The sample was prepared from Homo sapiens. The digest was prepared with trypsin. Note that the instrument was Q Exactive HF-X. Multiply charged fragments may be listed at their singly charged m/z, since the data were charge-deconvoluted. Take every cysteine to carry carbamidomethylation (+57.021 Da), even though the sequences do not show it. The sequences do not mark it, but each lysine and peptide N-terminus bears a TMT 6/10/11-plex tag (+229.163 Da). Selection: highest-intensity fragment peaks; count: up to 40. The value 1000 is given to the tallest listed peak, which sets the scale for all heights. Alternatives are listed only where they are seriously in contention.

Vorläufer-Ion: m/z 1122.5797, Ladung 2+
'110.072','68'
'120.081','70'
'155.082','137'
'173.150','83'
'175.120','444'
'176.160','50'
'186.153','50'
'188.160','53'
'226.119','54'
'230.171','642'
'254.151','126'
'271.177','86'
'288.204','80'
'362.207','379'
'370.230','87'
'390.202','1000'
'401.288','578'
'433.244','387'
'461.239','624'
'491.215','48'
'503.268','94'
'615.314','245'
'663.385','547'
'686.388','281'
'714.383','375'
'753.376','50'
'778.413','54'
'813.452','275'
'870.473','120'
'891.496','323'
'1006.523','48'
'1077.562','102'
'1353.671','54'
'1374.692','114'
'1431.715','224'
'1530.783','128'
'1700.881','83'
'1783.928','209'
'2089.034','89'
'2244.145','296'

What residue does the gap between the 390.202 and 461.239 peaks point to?
A gap of 71.037 fits alanine (A), residue mass 71.037.

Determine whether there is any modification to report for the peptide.
No modification to report.

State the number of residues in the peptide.
Length: 19 residues.

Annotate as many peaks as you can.
120.081 is imm F | 155.082 is int(PG) | 175.120 is y1 | 226.119 is int(APG) | 230.171 is cleaved tag | 254.151 is int(PGV) | 271.177 is y2-NH3 | 288.204 is y2 | 362.207 is a1 | 390.202 is b1 | 401.288 is y3 | 433.244 is a2 | 461.239 is b2 | 491.215 is int(DIDF) | 615.314 is b4 | 663.385 is y5 | 686.388 is a5 | 714.383 is b5 | 778.413 is y6 | 813.452 is b6 | 870.473 is b7 | 891.496 is y7 | 1006.523 is y8 | 1077.562 is y9 | 1353.671 is b12 | 1374.692 is y12 | 1431.715 is y13 | 1530.783 is y14 | 1783.928 is y17

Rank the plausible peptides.
CAPGVVGPAEADIDFDIIR 99%

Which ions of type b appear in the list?
b1, b2, b4, b5, b6, b7 and b12.

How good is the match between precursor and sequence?
Against the calculated m/z of 1122.5802, the error is -0.5 ppm.

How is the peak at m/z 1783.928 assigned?
mz=1783.928; ion=y17; description=the last 17 residues (PGVVGPAEADIDFDIIR), charge 1+